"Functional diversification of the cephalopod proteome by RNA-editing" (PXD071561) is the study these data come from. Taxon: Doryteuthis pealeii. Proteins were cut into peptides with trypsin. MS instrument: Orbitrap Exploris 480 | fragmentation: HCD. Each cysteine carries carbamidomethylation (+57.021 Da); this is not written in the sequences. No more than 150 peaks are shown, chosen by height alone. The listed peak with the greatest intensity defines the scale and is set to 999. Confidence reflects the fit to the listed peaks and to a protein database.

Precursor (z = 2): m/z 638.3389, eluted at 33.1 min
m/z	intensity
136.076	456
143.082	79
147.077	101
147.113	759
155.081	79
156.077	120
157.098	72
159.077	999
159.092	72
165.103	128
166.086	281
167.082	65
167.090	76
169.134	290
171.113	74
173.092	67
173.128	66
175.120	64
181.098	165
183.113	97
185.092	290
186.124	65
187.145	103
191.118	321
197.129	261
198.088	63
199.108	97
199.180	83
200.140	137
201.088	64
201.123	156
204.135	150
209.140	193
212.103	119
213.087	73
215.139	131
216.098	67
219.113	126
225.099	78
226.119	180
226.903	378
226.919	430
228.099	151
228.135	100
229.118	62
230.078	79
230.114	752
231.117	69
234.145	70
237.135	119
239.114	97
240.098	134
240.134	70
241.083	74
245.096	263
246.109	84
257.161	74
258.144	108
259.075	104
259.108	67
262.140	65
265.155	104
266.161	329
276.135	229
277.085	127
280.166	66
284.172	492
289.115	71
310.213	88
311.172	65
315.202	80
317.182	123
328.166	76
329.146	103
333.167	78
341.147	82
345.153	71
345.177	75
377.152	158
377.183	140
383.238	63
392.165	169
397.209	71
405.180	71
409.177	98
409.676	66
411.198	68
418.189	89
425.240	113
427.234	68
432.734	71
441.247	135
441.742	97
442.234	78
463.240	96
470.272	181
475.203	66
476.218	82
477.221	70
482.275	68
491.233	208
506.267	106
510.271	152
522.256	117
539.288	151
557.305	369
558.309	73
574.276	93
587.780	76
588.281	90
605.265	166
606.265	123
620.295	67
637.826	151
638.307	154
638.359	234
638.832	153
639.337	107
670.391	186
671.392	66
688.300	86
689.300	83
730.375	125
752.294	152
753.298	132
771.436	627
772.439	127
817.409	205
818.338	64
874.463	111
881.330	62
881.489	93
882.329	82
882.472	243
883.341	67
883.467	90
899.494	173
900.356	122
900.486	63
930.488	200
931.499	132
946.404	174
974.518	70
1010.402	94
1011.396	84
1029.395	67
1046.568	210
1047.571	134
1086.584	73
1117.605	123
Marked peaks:
| m/z | ion |
|---|---|
| 147.113 | y1 |
| 159.077 | b2 |
| 212.103 | b3-H2O |
| 230.114 | b3 |
| 231.117 | b3 isotope |
| 266.161 | y2-H2O |
| 284.172 | y2 |
| 377.183 | b4 |
| 383.238 | y3 |
| 411.198 | int. SSVH |
| 441.247 | y8-H2O 2+ |
| 441.742 | y8-NH3 2+ |
| 470.272 | y4 |
| 539.288 | y5-H2O |
| 557.305 | y5 |
| 558.309 | y5 isotope |
| 588.281 | b6-H2O |
| 670.391 | y6 |
| 671.392 | y6 isotope |
| 771.436 | y7 |
| 772.439 | y7 isotope |
| 881.489 | y8-H2O |
| 882.472 | y8-NH3 |
| 883.467 | y8-NH3 isotope |
| 899.494 | y8 |
| 1046.568 | y9 |
| 1047.571 | y9 isotope |
| 1117.605 | y10 |
Call: SAAFQTISSVHK
Chance of being right: 99%
Mods: none
Calculated mass: 1274.6619 Da
Intensity explained: 32%
Cleavages seen: 10 of 11
Precursor neutral mass: 1274.663 Da